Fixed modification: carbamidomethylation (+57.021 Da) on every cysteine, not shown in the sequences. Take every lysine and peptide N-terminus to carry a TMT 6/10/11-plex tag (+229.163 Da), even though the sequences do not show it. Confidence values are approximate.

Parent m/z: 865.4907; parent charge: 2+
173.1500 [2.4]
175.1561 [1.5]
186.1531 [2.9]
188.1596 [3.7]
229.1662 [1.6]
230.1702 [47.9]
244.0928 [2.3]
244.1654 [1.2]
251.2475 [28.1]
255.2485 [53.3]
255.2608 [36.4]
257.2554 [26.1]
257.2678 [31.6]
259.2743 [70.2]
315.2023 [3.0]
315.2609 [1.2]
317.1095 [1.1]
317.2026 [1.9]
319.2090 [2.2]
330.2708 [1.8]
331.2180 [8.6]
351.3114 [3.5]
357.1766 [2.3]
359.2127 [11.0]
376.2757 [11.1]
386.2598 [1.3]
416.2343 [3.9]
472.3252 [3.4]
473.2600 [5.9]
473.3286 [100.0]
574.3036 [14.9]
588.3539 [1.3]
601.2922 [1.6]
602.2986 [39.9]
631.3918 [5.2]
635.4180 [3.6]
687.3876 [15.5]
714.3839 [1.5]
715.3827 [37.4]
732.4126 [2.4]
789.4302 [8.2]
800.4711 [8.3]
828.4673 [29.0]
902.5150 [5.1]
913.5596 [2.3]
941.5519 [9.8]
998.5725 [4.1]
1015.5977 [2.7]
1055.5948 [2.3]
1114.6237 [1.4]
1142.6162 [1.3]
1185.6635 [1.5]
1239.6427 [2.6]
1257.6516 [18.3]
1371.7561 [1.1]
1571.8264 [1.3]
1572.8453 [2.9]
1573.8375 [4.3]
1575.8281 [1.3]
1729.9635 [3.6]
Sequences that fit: {"EGGELLLGGSDPK": "secure, 99%"}
Mods: only the fixed ones | Error: +0.3 ppm | Share of listed intensity explained: 57% | Bond coverage: 12 of 12 | Protein match: Cathepsin D (MGAL_10B023626, A0A8B6D4C8) | Residues: 220-232 | Species: Mytilus galloprovincialis | Residues whose order the peaks leave open: none
Ions assigned:
y2: 473.3286
cleaved tag: 230.1702
b4: 602.2986
b5: 715.3827
b6: 828.4673
b11: 1257.6516
a5: 687.3876
a4: 574.3036
y1: 376.2757
b1: 359.2127
b7: 941.5519
a1: 331.2180
a6: 800.4711
y6: 789.4302
b3: 473.2600
y7: 902.5150
b8: 998.5725
b2: 416.2343
p: 1729.9635
y8: 1015.5977
b11-H2O: 1239.6427
y5: 732.4126
a7: 913.5596
internal GGE: 244.0928
b9: 1055.5948
internal GGEL: 357.1766
a10: 1114.6237
y3: 588.3539
b10: 1142.6162
internal GGSD: 317.1095
y12: 1371.7561

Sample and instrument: Material from Mytilus galloprovincialis was analysed. The sample was digested using trypsin. The mass spectrometer was LTQ Orbitrap Elite.